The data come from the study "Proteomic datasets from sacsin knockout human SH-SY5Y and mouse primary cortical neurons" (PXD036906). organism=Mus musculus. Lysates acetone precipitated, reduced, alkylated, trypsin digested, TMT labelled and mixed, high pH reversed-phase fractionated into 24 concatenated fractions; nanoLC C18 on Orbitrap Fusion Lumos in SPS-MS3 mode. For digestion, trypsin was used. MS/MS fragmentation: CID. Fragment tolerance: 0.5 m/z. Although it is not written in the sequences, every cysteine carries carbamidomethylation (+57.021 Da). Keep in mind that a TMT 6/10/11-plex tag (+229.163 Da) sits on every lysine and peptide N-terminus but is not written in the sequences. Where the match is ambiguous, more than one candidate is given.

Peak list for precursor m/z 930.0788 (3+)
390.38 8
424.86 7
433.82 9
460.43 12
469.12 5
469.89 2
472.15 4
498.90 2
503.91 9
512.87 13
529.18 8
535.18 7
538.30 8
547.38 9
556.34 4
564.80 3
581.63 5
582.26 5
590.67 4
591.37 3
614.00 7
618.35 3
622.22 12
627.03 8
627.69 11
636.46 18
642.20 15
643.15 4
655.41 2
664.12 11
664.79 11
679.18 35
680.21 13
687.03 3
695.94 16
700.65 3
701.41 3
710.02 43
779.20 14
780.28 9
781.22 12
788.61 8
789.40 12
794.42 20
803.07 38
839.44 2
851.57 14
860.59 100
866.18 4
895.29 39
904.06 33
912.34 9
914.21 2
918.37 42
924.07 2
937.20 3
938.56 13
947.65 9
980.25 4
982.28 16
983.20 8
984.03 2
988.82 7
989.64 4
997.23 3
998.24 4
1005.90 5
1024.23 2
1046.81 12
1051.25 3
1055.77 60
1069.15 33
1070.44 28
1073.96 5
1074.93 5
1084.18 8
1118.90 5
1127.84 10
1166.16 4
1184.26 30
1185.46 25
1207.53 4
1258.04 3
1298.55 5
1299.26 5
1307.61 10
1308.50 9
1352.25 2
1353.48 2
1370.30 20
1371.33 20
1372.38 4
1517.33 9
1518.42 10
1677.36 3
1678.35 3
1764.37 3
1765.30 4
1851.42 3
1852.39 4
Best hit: NGAGLHSASSCFWDSSTDGSCTVR (99%)
PTMs: only the fixed ones
Chemical formula: C111[13C]4H175N34[15N]O42S2
Theoretical neutral mass: 2787.2180 Da
Precursor mass error: -1.2 ppm
Bonds covered: 20 of 23
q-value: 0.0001
Observed mass: 2787.215 Da
Order not fixed by the main ion series: N1-A3, T17-D18
Fragment ions: 433.82 b7^2, 469.12 b8^2, 472.15 b3, 512.87 b9^2, 529.18 b4, 556.34 b10^2, 622.22 y5, 636.46 b11^2, 642.20 b5, 643.15 b5 M+1, 679.18 y6, 680.21 y6 M+1, 710.02 b12^2, 779.20 b6, 803.07 b13^2, 839.44 y14^2, 860.59 b14^2, 866.18 b7, 895.29 y8, 904.06 b15^2, 924.07 parent-18^3, 937.20 b8, 938.56 b16-18^2, 947.65 b16^2, 982.28 y9, 983.20 y9 M+1, 1024.23 b9, 1046.81 b18-17^2 or b18-18^2, 1051.25 y10-18, 1055.77 b18^2, 1069.15 y10, 1073.96 y19^2, 1084.18 b19^2, 1127.84 b20^2, 1184.26 y11, 1185.46 y11 M+1, 1207.53 b21^2, 1258.04 b22^2, 1307.61 b23^2, 1370.30 y12, 1371.33 y12 M+1, 1517.33 y13, 1518.42 y13 M+1, 1677.36 y14, 1678.35 y14 M+1